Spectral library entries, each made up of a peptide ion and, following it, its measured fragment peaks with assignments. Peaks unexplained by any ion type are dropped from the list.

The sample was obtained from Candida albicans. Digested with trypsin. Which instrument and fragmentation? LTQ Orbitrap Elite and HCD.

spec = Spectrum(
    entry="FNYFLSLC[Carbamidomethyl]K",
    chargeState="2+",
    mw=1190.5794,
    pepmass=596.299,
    msms=[(120.082, 100.00, "imm. F"), (129.103, 23.29, "y1-H2O"), (130.087, 8.22, "y1-NH3"), (133.044, 7.23, "imm. C(cam)"), (136.077, 31.93, "imm. Y"), (147.114, 17.31, "y1"), (173.130, 24.12, "internal-LS-CO"), (183.114, 5.09, "internal-LS-H2O"), (201.125, 21.36, "internal-LS"), (245.095, 7.40, "b2-NH3"), (261.159, 4.81, "internal-FL"), (262.120, 20.52, "b2"), (307.145, 17.59, "y2"), (420.232, 5.65, "y3"), (425.183, 4.55, "b3"), (507.263, 10.93, "y4"), (620.348, 8.78, "y5"), (767.418, 6.30, "y6"), (930.483, 5.50, "y7")]
)
Reliability: 0.99

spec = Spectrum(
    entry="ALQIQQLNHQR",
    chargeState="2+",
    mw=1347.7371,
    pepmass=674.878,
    msms=[(101.072, 100.00, "imm. Q"), (110.072, 22.85, "imm. H"), (157.134, 50.75, "a2"), (175.120, 61.62, "y1"), (185.130, 34.47, "b2"), (303.178, 15.57, "y2"), (313.189, 57.42, "b3"), (440.239, 14.34, "y3"), (554.281, 27.34, "y4"), (574.307, 16.20, "y9-NH3^2+"), (667.371, 27.68, "y5"), (795.424, 40.74, "y6"), (906.458, 16.42, "y7-NH3"), (923.485, 64.97, "y7"), (1036.572, 37.35, "y8")]
)
Reliability: 0.99